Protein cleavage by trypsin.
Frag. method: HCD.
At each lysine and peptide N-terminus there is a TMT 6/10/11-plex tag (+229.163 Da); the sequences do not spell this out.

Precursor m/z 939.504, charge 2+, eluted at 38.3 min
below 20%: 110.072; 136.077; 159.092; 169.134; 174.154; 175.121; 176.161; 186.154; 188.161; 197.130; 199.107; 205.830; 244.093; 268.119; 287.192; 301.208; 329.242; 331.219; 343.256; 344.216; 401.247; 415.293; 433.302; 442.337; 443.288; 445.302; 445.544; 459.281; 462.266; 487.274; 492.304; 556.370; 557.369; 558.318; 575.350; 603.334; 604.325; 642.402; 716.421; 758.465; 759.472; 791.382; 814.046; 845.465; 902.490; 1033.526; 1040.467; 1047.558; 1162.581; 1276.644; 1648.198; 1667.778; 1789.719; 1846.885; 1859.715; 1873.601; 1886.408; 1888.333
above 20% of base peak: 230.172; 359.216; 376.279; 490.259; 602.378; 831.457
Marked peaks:
mz,ion
230.172,whole tag
331.219,a_1
359.216,b_1
376.279,y_1
462.266,a_2
490.259,b_2
575.350,a_3
602.378,y_3
716.421,b_4
831.457,b_5
845.465,y_5
902.490,b_6
1033.526,b_7
1162.581,b_8
Putative peptide: EMLLDAMENPEK, probability 0.99
Mods: only the fixed ones | Chemical formula: C75[13C]8H138N16[15N]2O26S2 | Calculated mass: 1876.9680 Da | Matched intensity: 51% | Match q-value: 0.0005 | Precursor neutral mass: 1876.993 Da